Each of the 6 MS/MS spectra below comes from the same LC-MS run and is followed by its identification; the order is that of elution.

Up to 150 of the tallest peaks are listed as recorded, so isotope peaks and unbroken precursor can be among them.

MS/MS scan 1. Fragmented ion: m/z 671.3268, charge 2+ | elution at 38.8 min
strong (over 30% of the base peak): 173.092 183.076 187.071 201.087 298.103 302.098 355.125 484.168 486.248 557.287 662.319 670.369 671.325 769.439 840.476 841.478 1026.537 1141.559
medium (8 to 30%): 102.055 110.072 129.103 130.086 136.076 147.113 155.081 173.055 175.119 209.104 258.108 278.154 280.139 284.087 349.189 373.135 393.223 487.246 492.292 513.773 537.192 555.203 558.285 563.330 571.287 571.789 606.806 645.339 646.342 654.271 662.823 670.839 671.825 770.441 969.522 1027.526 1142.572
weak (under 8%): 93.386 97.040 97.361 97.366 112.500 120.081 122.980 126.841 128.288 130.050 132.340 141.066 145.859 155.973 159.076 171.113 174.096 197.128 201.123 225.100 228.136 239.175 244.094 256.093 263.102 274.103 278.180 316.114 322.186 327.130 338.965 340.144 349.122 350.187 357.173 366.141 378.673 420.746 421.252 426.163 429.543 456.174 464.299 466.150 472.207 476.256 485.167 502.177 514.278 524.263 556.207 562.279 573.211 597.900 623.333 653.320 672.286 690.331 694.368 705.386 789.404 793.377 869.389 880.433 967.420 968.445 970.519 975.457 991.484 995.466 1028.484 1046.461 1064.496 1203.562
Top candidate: EADGEAVLAHAMK - very high, 99%
Identified fragments:
147.113 → y1
278.154 → y2
349.189 → y3
486.248 → y4
557.287 → y5
769.439 → y7
840.476 → y8
420.746 → y8(2+)
969.522 → y9
1026.537 → y10
513.773 → y10(2+)
1141.559 → y11
571.287 → y11(2+)
606.806 → y12(2+)
201.087 → b2
316.114 → b3
373.135 → b4
502.177 → b5
573.211 → b6
1064.496 → b11
129.103 → y1-18
130.086 → y1-17
476.256 → y9-18(2+)
562.279 → y11-18(2+)
183.076 → b2-18
298.103 → b3-18
355.125 → b4-18
484.168 → b5-18
555.203 → b6-18
654.271 → b7-18
975.457 → b10-18
102.055 → a1
173.092 → a2
662.319 → p-18(2+)
671.325 → p(2+)
159.076 → AD-28 internal
171.113 → AV internal
173.055 → DG internal
187.071 → AD internal
209.104 → AH internal
244.094 → ADG internal
258.108 → GEA internal
280.139 → AHA internal
284.087 → DGE-18 internal
302.098 → DGE internal
322.186 → LAH internal
340.144 → HAM internal
393.223 → LAHA internal
421.252 → VLAH internal
110.072 → immonium H
174.096 → a2 isotope
514.278 → y10(2+) isotope
556.207 → b6-18 isotope
558.285 → y5 isotope
571.789 → y11(2+) isotope
662.823 → p-18(2+) isotope
671.825 → p(2+) isotope
770.441 → y7 isotope
841.478 → y8 isotope
970.519 → y9 isotope
1142.572 → y11 isotope

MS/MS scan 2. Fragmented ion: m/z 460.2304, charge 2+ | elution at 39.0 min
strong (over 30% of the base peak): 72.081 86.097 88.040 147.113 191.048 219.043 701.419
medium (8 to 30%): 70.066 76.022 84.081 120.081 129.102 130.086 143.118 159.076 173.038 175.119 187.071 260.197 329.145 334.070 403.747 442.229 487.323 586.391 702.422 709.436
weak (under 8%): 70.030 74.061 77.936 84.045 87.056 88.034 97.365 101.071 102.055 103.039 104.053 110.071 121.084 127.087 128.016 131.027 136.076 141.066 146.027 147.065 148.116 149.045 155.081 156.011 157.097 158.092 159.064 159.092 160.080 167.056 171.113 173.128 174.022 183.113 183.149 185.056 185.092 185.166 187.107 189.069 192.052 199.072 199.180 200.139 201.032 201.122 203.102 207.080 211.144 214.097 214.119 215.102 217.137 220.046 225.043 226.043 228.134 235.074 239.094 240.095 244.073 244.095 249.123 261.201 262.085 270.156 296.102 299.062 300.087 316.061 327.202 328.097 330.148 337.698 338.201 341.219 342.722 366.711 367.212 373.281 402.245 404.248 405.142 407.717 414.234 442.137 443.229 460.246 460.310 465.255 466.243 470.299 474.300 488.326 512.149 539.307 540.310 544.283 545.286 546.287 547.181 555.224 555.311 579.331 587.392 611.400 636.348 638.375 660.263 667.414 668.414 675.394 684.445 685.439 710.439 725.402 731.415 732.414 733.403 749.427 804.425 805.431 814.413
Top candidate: DCDVNLIK - high, 90%
Identified fragments:
147.113 → y1
260.197 → y2
373.281 → y3
487.323 → y4
586.391 → y5
701.419 → y6
804.425 → y7
219.043 → b2
334.070 → b3
547.181 → b5
660.263 → b6
129.102 → y1-18
130.086 → y1-17
470.299 → y4-17
201.032 → b2-18
316.061 → b3-18
88.040 → a1
191.048 → a2
187.107 → DV-28 internal
200.139 → NL-28 internal
214.119 → VN internal
215.102 → DV internal
228.134 → NL internal
327.202 → VNL internal
329.145 → DVN internal
341.219 → NLI internal
442.229 → DVNL internal
72.081 → immonium V
84.081 → immonium K-17
86.097 → immonium L/I
87.056 → immonium N
148.116 → y1 isotope
192.052 → a2 isotope
220.046 → b2 isotope
261.201 → y2 isotope
330.148 → DVN internal isotope
443.229 → DVNL internal isotope
488.326 → y4 isotope
587.392 → y5 isotope
702.422 → y6 isotope
805.431 → y7 isotope

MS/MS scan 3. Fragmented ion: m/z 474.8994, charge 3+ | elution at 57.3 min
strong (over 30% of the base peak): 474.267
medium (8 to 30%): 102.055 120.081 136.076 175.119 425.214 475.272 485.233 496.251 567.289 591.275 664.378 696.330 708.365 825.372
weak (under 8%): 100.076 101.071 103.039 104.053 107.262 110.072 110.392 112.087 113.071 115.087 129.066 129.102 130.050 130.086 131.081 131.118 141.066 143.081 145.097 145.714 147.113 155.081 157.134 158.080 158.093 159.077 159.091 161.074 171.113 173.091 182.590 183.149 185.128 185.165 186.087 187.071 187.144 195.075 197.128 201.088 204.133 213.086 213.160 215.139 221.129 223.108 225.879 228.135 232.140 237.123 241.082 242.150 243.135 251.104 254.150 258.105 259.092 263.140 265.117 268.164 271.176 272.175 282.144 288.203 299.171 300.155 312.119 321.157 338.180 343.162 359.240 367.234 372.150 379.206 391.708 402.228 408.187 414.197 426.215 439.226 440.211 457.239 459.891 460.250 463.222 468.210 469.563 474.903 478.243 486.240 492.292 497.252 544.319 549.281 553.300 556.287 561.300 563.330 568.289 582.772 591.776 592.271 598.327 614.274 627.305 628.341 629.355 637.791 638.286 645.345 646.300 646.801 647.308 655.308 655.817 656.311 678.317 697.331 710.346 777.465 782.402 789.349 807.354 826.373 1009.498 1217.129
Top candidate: ADLNAIEEAASYR - very high, 99%
Identified fragments:
175.119 → y1
338.180 → y2
425.214 → y3
496.251 → y4
567.289 → y5
696.330 → y6
825.372 → y7
1009.498 → y9
187.071 → b2
300.155 → b3
414.197 → b4
485.233 → b5
158.093 → y1-17
321.157 → y2-17
408.187 → y3-17
478.243 → y4-18
549.281 → y5-18
678.317 → y6-18
807.354 → y7-18
282.144 → b3-18
468.210 → b5-17
159.077 → a2
457.239 → a5
115.087 → AA-28 internal
143.081 → AA internal
157.134 → AI-28 internal
185.128 → AI internal
186.087 → NA internal
201.088 → EA internal
215.139 → IE-28 internal
223.108 → SY-28 internal
228.135 → LN internal
241.082 → EE-18 internal
243.135 → IE internal
251.104 → SY internal
259.092 → EE internal
299.171 → LNA internal
343.162 → DLN internal
102.055 → immonium E
112.087 → immonium R-17
136.076 → immonium Y
426.215 → y3 isotope
486.240 → b5 isotope
497.252 → y4 isotope
568.289 → y5 isotope
697.331 → y6 isotope
826.373 → y7 isotope
Another precursor seems to contribute: ATLTALGFR [z=2] - b2 173.091, y3 379.206, y4 492.292, y5 563.330, y6 664.378, y7 777.465

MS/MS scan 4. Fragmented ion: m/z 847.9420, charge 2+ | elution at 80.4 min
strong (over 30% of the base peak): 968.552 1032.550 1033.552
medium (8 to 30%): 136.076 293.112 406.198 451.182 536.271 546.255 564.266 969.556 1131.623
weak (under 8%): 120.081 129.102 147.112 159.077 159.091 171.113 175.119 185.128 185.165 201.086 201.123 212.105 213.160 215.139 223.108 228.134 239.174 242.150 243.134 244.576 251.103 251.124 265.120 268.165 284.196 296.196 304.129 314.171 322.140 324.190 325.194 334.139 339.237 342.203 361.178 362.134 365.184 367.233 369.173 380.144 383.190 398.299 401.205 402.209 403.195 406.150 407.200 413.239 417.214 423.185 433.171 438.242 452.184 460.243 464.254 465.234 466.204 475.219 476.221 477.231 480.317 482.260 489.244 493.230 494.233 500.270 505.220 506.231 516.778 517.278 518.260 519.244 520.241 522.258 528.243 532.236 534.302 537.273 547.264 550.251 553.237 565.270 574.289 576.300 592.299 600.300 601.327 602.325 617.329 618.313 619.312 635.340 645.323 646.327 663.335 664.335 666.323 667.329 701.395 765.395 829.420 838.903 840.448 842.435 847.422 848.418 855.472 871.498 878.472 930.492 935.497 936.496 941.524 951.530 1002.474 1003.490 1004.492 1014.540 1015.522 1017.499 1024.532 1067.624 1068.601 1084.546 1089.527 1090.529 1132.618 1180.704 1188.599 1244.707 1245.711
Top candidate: ASYELVPGLVLSGSM[Oxidation]R - very high, 99%
Identified fragments:
175.119 → y1
466.204 → y4
553.237 → y5
666.323 → y6
765.395 → y7
878.472 → y8
935.497 → y9
1032.550 → y10
516.778 → y10(2+)
1131.623 → y11
1244.707 → y12
159.077 → b2
322.140 → b3
451.182 → b4
564.266 → b5
663.335 → b6
930.492 → b9
402.209 → y4-64
489.244 → y5-64
602.325 → y6-64
701.395 → y7-64
871.498 → y9-64
968.552 → y10-64
1014.540 → y10-18
1015.522 → y10-17
1067.624 → y11-64
1180.704 → y12-64
304.129 → b3-18
433.171 → b4-18
546.255 → b5-18
645.323 → b6-18
423.185 → a4
536.271 → a5
635.340 → a6
171.113 → GL internal
185.165 → LV-28 internal
201.123 → LS internal
213.160 → LV internal
215.139 → EL-28 internal
223.108 → SY-28 internal
243.134 → EL internal
251.103 → SY internal
265.120 → YE-28 internal
268.165 → PGL internal
293.112 → YE internal
324.190 → ELV-18 internal
342.203 → ELV internal
362.134 → SYE-18 internal
367.233 → LVPG internal
380.144 → SYE internal
406.198 → YEL internal
480.317 → PGLVL internal
493.230 → SYEL internal
136.076 → immonium Y
325.194 → ELV-18 internal isotope
407.200 → YEL internal isotope
452.184 → b4 isotope
494.233 → SYEL internal isotope
517.278 → y10(2+) isotope
537.273 → a5 isotope
565.270 → b5 isotope
646.327 → b6-18 isotope
664.335 → b6 isotope
667.329 → y6 isotope
936.496 → y9 isotope
969.556 → y10-64 isotope
1033.552 → y10 isotope
1132.618 → y11 isotope
1245.711 → y12 isotope

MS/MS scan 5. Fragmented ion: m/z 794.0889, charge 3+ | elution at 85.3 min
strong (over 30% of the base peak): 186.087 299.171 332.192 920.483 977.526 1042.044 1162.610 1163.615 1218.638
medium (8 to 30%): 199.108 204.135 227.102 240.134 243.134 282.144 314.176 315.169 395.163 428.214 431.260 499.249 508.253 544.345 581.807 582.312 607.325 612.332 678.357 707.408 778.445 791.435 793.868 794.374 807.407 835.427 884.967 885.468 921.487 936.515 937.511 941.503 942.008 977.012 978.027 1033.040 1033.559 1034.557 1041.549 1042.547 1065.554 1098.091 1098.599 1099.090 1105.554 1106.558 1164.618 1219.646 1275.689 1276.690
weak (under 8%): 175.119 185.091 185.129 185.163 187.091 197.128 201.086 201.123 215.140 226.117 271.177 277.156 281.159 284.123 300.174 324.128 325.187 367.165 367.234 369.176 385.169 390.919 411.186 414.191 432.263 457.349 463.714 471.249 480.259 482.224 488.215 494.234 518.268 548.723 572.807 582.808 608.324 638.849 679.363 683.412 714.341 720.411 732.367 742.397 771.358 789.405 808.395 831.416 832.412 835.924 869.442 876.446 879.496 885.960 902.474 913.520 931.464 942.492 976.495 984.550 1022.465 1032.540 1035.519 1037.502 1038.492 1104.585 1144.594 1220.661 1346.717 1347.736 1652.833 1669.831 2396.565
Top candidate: NALEALVGEHALPEGTAYLVQGK - very high, 99%
Identified fragments:
204.135 → y2
332.192 → y3
431.260 → y4
544.345 → y5
707.408 → y6
778.445 → y7
879.496 → y8
936.515 → y9
1065.554 → y10
1162.610 → y11
581.807 → y11(2+)
1275.689 → y12
1346.717 → y13
742.397 → y14(2+)
835.427 → y16(2+)
884.967 → y17(2+)
941.503 → y18(2+)
977.012 → y19(2+)
1041.549 → y20(2+)
1098.091 → y21(2+)
186.087 → b2
299.171 → b3
428.214 → b4
499.249 → b5
612.332 → b6
1105.554 → b11
1218.638 → b12
315.169 → y3-17
1144.594 → y11-18
572.807 → y11-18(2+)
1652.833 → y16-17
876.446 → y17-17(2+)
1032.540 → y20-18(2+)
1033.040 → y20-17(2+)
281.159 → b3-18
282.144 → b3-17
411.186 → b4-17
482.224 → b5-17
271.177 → a3
185.129 → AL internal
199.108 → PE-28 internal
201.086 → EA internal
215.140 → LE-28 internal
227.102 → PE internal
243.134 → LE internal
277.156 → YL internal
284.123 → PEG internal
324.128 → GEH internal
385.169 → PEGT internal
187.091 → b2 isotope
300.174 → b3 isotope
432.263 → y4 isotope
582.312 → y11(2+) isotope
582.808 → y11(2+) 2nd isotope
835.924 → y16(2+) isotope
885.468 → y17(2+) isotope
937.511 → y9 isotope
942.008 → y18(2+) isotope
1042.044 → y20(2+) isotope
1042.547 → y20(2+) 2nd isotope
1098.599 → y21(2+) isotope
1106.558 → b11 isotope
1163.615 → y11 isotope
1164.618 → y11 2nd isotope
1219.646 → b12 isotope
1276.690 → y12 isotope

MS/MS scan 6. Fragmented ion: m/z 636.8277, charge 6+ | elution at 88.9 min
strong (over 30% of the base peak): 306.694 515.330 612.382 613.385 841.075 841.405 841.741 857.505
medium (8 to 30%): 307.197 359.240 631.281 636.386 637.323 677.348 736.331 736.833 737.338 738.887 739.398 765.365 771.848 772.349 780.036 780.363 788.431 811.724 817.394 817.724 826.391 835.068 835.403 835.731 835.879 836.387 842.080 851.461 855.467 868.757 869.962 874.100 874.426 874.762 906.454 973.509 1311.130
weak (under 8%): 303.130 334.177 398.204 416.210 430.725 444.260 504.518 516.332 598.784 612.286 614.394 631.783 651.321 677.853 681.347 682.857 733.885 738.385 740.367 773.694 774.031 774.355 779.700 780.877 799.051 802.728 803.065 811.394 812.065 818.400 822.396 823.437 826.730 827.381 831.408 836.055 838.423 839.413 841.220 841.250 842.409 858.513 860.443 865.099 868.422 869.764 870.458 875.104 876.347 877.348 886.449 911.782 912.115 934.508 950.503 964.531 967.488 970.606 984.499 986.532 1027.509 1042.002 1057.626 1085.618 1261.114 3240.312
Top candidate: GASSHSAYDLRDPNAQVIESHTLAVLVENEPGVLAR - high, 90%
Identified fragments:
359.240 → y3
515.330 → y5
612.382 → y6
306.694 → y6(2+)
855.467 → y8
303.130 → b4
876.347 → b9
736.331 → b14(2+)
771.848 → b15(2+)
835.879 → b16(2+)
779.700 → b22(3+)
817.394 → b23(3+)
1261.114 → b24(2+)
841.075 → b24(3+)
874.100 → b25(3+)
911.782 → b26(3+)
967.488 → y9-17
307.197 → y6(2+) isotope
516.332 → y5 isotope
613.385 → y6 isotope
736.833 → b14(2+) isotope
737.338 → b14(2+) 2nd isotope
772.349 → b15(2+) isotope
780.036 → b22(3+) isotope
780.363 → b22(3+) 2nd isotope
817.724 → b23(3+) isotope
836.387 → b16(2+) isotope
841.405 → b24(3+) isotope
841.741 → b24(3+) 2nd isotope
842.080 → b24(3+) 3rd isotope
877.348 → b9 isotope
912.115 → b26(3+) isotope

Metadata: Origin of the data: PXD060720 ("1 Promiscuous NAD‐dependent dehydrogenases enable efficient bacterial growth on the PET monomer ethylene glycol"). In terms of species, the sample is from Paracoccus denitrificans SD1. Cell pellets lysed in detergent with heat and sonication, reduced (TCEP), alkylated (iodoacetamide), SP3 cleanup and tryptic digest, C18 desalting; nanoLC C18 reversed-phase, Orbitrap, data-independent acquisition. Conditions of this sample: material: cells. Cleavage enzyme: trypsin. Acquisition details: instrument Orbitrap Exploris 480, fragmentation HCD.